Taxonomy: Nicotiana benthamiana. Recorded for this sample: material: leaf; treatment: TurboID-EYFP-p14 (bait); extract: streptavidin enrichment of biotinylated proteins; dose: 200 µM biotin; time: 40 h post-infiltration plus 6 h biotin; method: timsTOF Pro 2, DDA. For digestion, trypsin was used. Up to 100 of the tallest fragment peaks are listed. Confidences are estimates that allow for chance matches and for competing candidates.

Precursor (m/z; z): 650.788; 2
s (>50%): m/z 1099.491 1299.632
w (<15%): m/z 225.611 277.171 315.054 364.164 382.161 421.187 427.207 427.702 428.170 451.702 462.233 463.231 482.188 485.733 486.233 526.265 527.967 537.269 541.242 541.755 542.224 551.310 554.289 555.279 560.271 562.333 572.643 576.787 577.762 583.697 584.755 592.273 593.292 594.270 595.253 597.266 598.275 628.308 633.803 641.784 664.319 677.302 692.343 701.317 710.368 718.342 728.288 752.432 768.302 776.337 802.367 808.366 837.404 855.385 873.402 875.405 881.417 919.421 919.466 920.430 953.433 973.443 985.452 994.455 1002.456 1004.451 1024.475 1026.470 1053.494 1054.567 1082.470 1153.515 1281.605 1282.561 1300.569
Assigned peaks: 382.16 [y3+ +YAE], 802.37 [y6+ +EKY], 873.40 [y7+ +A], 1002.46 [y8+ +E], 1099.49 [y9+ +P], 428.17 [b4+], 919.42 [b8+], 1082.47 [b9+ +Y], 1153.52 [b10+ +A], 855.39 [y7-H2O+], 541.24 [y9-H2O++], 584.76 [y10-H2O++], 482.19 [b5-NH3+], 451.70 [b8-NH3++], 641.78 [precursor-H2O++], 1300.57 [precursor+], 526.27 [int KYYA], 555.28 [int PEAEK], 718.34 [int PEAEKY]
Putative peptide: NSPEAEKYYAE, probability 0.99
Molecular formula: C57H81N13O22; Calculated mass: 1299.5619 Da; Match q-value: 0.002; Observed mass: 1299.561 Da; Stretches of unproven order: N1-S2, E6-Y8